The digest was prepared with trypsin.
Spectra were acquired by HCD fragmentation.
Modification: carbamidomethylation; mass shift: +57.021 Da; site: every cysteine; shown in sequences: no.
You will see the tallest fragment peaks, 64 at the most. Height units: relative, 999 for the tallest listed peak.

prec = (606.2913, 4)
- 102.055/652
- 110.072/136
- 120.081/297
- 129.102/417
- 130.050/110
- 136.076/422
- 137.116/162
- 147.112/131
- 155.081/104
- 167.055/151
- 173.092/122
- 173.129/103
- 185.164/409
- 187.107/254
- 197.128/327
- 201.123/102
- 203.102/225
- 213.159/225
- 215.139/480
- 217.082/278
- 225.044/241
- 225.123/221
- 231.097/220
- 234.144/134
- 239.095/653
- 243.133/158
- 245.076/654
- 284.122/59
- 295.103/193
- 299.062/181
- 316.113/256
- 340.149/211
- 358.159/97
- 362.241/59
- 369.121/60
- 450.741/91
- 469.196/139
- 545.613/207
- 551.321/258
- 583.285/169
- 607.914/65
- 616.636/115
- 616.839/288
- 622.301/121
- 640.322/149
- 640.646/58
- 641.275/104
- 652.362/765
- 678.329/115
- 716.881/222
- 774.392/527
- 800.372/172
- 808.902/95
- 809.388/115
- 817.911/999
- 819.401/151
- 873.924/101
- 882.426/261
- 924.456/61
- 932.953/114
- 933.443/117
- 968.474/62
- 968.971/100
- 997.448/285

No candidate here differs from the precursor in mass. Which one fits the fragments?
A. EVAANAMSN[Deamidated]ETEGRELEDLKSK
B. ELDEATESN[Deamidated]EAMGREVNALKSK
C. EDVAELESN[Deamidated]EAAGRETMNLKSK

Answer B: ELDEATESN[Deamidated]EAMGREVNALKSK.

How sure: almost certain
Identified fragments: 102.06 [a1] | 129.10 [y1-H2O] | 147.11 [y1] | 155.08 [internal AT-H2O] | 173.09 [internal AT] | 203.10 [internal TE-CO] | 215.14 [a2] | 217.08 [internal ES] | 225.12 [b2-H2O] | 231.10 [internal TE] | 234.14 [y2] | 243.13 [b2] | 245.08 [internal DE] | 316.11 [internal DEA] | 340.15 [b3-H2O] | 358.16 [b3] | 362.24 [y3] | 469.20 [b4-H2O] | 545.61 [y15+++] | 551.32 [y10++] | 616.84 [y11++] | 622.30 [y17+++] | 641.28 [b6-H2O] | 652.36 [y12++] | 716.88 [y13++] | 774.39 [y14++] | 808.90 [y15-H2O++] | 809.39 [y15-NH3++] | 817.91 [y15++] | 873.92 [y16-NH3++] | 882.43 [y16++] | 932.95 [y17++] | 968.47 [y18++] | 968.97 [y18++ 13C]